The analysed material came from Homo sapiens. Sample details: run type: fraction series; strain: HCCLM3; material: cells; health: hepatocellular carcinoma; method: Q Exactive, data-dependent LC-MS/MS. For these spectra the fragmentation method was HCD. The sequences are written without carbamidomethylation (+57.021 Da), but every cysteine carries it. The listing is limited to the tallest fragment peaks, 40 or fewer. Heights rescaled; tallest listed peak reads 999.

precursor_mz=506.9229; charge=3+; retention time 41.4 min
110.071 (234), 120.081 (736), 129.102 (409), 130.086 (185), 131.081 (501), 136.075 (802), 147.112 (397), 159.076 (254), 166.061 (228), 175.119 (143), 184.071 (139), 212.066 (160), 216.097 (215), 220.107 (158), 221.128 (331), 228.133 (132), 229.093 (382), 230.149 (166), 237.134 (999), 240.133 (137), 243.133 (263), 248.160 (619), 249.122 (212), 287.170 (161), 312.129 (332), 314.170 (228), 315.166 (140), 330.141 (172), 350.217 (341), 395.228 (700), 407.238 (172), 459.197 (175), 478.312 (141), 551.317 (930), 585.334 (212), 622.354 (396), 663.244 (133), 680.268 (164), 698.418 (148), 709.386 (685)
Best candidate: NNTFYGLSAGVFTK
Confidence: high
PTMs: none; Molecular formula: C70H103N17O21; Calculated monoisotopic mass: 1517.7514 Da; Intensity explained: 71%; Cleavages seen: 8 of 13; Neutral mass: 1517.747 Da; Order not shown by the fragments: F4-L7, G10-V11
Matched peaks:
ion	m/z
y1	147.112
y2	248.160
y3	395.228
y5	551.317
y6	622.354
y7	709.386
b2	229.093
b3	330.141
y1-H2O	129.102
y1-NH3	130.086
y2-H2O	230.149
b2-NH3	212.066
b3-H2O	312.129
b4-H2O	459.197
b6-NH3	680.268
internal SA-CO	131.081
internal SA	159.076
internal NT	216.097
internal TF-CO	221.128
internal AGV	228.133
internal TF	249.122
internal SAGV	315.166
imm(F)	120.081
imm(Y)	136.075